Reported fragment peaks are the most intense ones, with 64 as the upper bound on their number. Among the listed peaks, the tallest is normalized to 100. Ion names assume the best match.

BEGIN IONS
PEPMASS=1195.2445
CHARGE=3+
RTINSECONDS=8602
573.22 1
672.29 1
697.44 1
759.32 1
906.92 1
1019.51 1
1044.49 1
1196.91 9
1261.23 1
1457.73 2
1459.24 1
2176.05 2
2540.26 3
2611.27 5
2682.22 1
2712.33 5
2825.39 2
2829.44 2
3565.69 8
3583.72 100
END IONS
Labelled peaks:
* 573.22 = b(6)+
* 672.29 = b(7)+
* 759.32 = b(8)+
* 1044.49 = b(11)+
* 1457.73 = y(13)-H2O+
* 2540.26 = y(23)+
* 2611.27 = y(24)+
* 2712.33 = y(25)+
* 2825.39 = y(26)+
* 3583.72 = precursor+
Sequence: GGVDDEVSLTAYVTAALLEM[Oxidation]GKDVDDPM[Oxidation]VSQGLR (prob. 60%)
Observed mass: 3582.712 Da

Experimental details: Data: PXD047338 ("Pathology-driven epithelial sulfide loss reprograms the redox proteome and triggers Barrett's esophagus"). This one is from Homo sapiens. Sample details: material: esophageal biopsy. Digestion: trypsin. Instrument of acquisition: timsTOF Pro 2.